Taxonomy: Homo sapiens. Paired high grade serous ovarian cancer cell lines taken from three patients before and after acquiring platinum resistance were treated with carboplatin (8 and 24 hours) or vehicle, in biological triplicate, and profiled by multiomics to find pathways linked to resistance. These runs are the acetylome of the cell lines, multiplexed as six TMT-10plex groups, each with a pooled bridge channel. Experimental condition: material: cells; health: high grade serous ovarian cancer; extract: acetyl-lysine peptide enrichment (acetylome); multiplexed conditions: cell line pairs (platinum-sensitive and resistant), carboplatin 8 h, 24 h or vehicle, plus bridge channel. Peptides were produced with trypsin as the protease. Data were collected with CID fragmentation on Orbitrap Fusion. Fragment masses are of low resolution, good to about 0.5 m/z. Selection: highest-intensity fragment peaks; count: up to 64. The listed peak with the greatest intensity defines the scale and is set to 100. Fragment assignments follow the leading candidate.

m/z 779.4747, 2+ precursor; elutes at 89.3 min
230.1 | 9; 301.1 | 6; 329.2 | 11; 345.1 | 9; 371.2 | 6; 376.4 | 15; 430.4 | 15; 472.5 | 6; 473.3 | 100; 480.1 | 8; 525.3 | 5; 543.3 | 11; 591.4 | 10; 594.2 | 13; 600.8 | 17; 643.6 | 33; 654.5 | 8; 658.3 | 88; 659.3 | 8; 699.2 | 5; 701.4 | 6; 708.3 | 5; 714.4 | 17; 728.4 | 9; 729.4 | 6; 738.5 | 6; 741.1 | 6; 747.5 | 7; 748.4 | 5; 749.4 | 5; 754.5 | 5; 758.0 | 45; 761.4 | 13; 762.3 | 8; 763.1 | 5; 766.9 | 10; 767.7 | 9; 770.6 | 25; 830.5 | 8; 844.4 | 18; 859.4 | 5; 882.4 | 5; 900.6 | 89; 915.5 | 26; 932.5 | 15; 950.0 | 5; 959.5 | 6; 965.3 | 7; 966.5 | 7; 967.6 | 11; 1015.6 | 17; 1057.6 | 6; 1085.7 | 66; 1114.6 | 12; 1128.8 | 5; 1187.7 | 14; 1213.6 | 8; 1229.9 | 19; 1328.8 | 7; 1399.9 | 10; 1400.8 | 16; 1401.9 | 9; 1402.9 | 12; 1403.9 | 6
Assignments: {"376.4": "y1 +K[TMT6plex]", "473.3": "y2 +P", "643.6": "y3 +K[Acetyl]", "714.4": "y4 +A", "900.6": "y5 +W", "1015.6": "y6 +D", "1128.8": "y7 +L", "1229.9": "y8 +T", "329.2": "b1 +[TMT6plex]-V", "430.4": "b2 +T", "543.3": "b3 +L", "658.3": "b4 +D", "844.4": "b5 +W", "915.5": "b6 +A", "1085.7": "b7 +K[Acetyl]", "525.3": "b3-18", "301.1": "a1", "1057.6": "a7", "770.6": "prec-18^2", "659.3": "b4+i"}
Shortlist:
- [TMT6plex]-VTLDWAK[Acetyl]PK[TMT6plex], probability 0.99
Mods: a TMT 6/10/11-plex tag on the N-terminus, acetylation on K7 and a TMT 6/10/11-plex tag on K9
Monoisotopic mass: 1556.9332 Da
Intensity explained: 59%
Protein: Nucleolin (NCL, P19338)
Position in protein: 640-648
Organism: Homo sapiens
Residues whose order the peaks leave open: none